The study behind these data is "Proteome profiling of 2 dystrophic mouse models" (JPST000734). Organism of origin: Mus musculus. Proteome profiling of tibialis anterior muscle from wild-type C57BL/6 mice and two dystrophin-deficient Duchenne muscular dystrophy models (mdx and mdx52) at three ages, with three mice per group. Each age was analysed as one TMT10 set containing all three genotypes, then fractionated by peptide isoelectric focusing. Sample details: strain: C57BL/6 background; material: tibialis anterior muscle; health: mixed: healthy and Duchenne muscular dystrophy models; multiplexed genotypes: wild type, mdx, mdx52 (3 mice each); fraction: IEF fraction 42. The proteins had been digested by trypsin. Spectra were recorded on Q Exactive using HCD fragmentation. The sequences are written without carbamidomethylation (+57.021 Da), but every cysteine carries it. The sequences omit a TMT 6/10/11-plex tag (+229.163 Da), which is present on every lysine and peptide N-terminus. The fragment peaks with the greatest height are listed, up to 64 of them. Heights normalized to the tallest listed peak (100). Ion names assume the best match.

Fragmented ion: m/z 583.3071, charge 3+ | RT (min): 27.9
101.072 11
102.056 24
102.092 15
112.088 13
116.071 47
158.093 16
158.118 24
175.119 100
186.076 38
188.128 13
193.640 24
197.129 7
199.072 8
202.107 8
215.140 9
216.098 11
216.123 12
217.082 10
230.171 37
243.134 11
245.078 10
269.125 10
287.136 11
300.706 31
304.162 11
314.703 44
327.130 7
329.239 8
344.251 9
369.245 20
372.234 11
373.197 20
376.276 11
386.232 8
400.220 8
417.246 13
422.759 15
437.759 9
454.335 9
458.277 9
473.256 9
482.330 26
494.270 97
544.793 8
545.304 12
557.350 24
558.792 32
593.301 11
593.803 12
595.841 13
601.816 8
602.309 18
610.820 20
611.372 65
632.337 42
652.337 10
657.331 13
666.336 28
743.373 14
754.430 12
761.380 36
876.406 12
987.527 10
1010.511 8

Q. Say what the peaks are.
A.
| m/z | ion |
|---|---|
| 175.119 | y1 +R |
| 304.162 | y2 +E |
| 417.246 | y3 +L |
| 545.304 | y4 +Q |
| 632.337 | y5 +S |
| 761.380 | y6 +E |
| 876.406 | y7 +D |
| 193.640 | b1++ +R |
| 314.703 | b3++ +LE |
| 386.232 | b4++ +E(me) |
| 987.527 | b6 +TD |
| 494.270 | b6++ |
| 558.792 | b7++ +E |
| 602.309 | b8++ +S |
| 666.336 | b9++ +Q |
| 158.093 | y1-NH3 |
| 287.136 | y2-NH3 |
| 400.220 | y3-NH3 |
| 743.373 | y6-H2O |
| 482.330 | b2-NH3 |
| 611.372 | b3-NH3 |
| 754.430 | b4-NH3 |
| 593.301 | b8-H2O++ |
| 657.331 | b9-H2O++ |
| 199.072 | int. TD-H2O |
| 215.140 | int. LE-CO |
| 216.098 | int. SQ |
| 217.082 | int. TD |
| 243.134 | int. LE |
| 245.078 | int. DE |
| 101.072 | immonium Q |
| 102.056 | immonium E |
| 112.088 | immonium R-NH3 |
| 230.171 | whole tag |
| 593.803 | b8-H2O++ isotope |

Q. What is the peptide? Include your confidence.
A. RLEE(me)TDESQLER
Conf.: high
Alternatives: n/a